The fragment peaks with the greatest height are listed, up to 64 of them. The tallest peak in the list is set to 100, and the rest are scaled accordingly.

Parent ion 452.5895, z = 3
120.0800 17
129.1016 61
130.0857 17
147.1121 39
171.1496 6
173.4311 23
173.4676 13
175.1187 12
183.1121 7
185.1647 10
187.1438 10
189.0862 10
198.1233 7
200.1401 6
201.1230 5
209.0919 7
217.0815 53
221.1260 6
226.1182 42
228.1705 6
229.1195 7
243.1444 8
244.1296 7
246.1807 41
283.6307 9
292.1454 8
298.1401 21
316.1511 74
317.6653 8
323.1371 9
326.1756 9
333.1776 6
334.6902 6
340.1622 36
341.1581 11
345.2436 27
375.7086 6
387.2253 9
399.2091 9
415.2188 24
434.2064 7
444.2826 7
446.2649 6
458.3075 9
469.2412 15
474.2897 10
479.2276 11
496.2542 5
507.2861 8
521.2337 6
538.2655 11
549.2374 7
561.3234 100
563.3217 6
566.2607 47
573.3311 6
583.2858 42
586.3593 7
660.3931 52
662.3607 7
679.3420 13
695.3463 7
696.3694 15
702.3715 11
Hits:
- DKPQNLVSEVVK (prob. 99%)
Mods: none
Elemental formula: C59H102N16O20
Intensity explained: 68%
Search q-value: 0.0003
Protein match: Putative phage tail component domain protein (HMPREF0397_1336, D5RDQ1)
Protein's organism: Fusobacterium nucleatum
Residues the ladder does not order: D1-K2, P3-Q4, E9-V10
Fragment ions:
120.0800 17 ?
129.1016 61 y_1-H2O
130.0857 17 y_1-NH3
147.1121 39 y_1
171.1496 6 ?
173.4311 23 ?
173.4676 13 ?
175.1187 12 ?
183.1121 7 ?
185.1647 10 ?
187.1438 10 ?
189.0862 10 internal SE-CO
198.1233 7 ?
200.1401 6 ?
201.1230 5 internal EV-CO
209.0919 7 ?
217.0815 53 internal SE
221.1260 6 ?
226.1182 42 b_2-H2O
228.1705 6 y_2-H2O
229.1195 7 internal EV
243.1444 8 ?
244.1296 7 b_2
246.1807 41 y_2
283.6307 9 b_5-NH3(2+)
292.1454 8 b_5(2+)
298.1401 21 internal VSE-H2O
316.1511 74 internal VSE
317.6653 8 ?
323.1371 9 ?
326.1756 9 ?
333.1776 6 ?
334.6902 6 ?
340.1622 36 internal PQN
341.1581 11 ?
345.2436 27 ?
375.7086 6 ?
387.2253 9 ?
399.2091 9 ?
415.2188 24 internal VSEV
434.2064 7 ?
444.2826 7 ?
446.2649 6 ?
458.3075 9 ?
469.2412 15 b_4
474.2897 10 y_4
479.2276 11 ?
496.2542 5 ?
507.2861 8 ?
521.2337 6 ?
538.2655 11 ?
549.2374 7 ?
561.3234 100 y_5
563.3217 6 ?
566.2607 47 b_5-NH3
573.3311 6 ?
583.2858 42 b_5
586.3593 7 ?
660.3931 52 y_6
662.3607 7 ?
679.3420 13 b_6-NH3
695.3463 7 ?
696.3694 15 b_6
702.3715 11 ?

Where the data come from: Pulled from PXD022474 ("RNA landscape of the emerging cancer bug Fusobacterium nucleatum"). The material is from Fusobacterium nucleatum subsp. nucleatum ATCC 23726. Recorded for this sample: strain: ATCC 23726. Protease: trypsin. The mass spectrometer used was Orbitrap Fusion, with HCD as the fragmentation method.